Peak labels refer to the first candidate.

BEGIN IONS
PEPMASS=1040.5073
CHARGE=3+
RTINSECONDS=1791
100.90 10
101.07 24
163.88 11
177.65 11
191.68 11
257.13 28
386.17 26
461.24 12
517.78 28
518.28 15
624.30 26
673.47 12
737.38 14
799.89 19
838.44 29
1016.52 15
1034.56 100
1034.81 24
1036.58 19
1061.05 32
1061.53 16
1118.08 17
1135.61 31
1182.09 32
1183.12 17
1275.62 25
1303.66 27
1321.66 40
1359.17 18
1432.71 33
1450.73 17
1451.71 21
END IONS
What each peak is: 461.24 y4, 624.30 y5, 737.38 y6, 838.44 y7, 1034.56 y9, 517.78 y9^2, 1135.61 y10, 1321.66 y12, 1450.73 y13, 1061.05 y20^2, 1182.09 y22^2, 1303.66 y24^2, 257.13 b3, 386.17 b4, 799.89 b15^2, 1432.71 y13-H2O, 1359.17 y25-NH3^2, 101.07 a2, 1034.81 precursor-NH3^3
Match: AGQEQGWEISRADGLAEGETPVTLYQEGK, probability 99%
Modifications: none | Error: +5.0 ppm | Share of listed intensity explained: 74% | Backbone bonds with an ion: 14 of 28 | From protein: Methylated-DNA--protein-cysteine methyltransferase (DEACI_1070, A0A8S0XVN8) | Species: Acididesulfobacillus acetoxydans | Residues the ladder does not order: A1-Q3, G6-W7, E8-I9, S10-L15, G18-E19, P21-V22, Q26-K29

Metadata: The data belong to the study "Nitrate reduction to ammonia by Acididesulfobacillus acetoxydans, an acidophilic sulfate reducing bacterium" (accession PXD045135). The sample comes from Acididesulfobacillus acetoxydans. Conditions of this sample: strain: DSM 29876; material: cells; medium: anoxic basal medium with glycerol and yeast extract; time: mid-exponential phase; treatment: nitrate as electron acceptor (20 mM nitrate). The protease here was trypsin. Acquisition: HCD on Orbitrap Exploris 480.